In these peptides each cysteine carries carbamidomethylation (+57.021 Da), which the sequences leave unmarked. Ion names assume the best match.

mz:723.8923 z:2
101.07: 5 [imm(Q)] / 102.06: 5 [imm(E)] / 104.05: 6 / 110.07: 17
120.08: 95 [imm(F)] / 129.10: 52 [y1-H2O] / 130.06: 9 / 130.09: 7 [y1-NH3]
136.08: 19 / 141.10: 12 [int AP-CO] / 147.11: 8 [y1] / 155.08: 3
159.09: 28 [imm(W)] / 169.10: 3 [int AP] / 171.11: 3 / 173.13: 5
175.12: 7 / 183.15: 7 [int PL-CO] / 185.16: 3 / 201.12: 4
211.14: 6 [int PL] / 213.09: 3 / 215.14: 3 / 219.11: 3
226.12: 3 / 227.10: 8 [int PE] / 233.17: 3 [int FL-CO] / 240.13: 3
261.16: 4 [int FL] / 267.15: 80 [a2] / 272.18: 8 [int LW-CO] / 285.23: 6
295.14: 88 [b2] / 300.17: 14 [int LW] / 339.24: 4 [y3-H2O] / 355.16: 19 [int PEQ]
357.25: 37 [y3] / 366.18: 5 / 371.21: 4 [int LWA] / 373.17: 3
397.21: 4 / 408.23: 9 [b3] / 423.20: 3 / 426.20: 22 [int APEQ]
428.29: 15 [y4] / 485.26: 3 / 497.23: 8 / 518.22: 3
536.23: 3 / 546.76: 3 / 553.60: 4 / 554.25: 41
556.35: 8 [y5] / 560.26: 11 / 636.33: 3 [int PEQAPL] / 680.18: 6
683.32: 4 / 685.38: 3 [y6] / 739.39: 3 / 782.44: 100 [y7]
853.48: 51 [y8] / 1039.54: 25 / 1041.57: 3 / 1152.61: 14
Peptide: FFLWAPEQAPLK (near certain)
Formula: C73H103N15O16
Calculated monoisotopic mass: 1445.7707 Da
Mass error: -0.5 ppm
Backbone bonds with an ion: 9 of 11
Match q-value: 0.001
From protein: Destrin (Dstn, Q9R0P5)
Protein positions: 101-112
Organism: Mus musculus
Stretches of unproven order: P10-L11

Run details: organism=Mus musculus. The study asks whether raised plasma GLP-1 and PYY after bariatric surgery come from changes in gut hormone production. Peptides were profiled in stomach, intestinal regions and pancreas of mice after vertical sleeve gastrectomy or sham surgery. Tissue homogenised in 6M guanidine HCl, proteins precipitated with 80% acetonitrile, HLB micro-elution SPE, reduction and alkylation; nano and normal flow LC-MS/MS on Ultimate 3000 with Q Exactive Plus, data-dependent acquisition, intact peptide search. Conditions of this sample: extract: 80% acetonitrile supernatant, HLB solid phase extraction, reduced and alkylated peptides. Protease: none.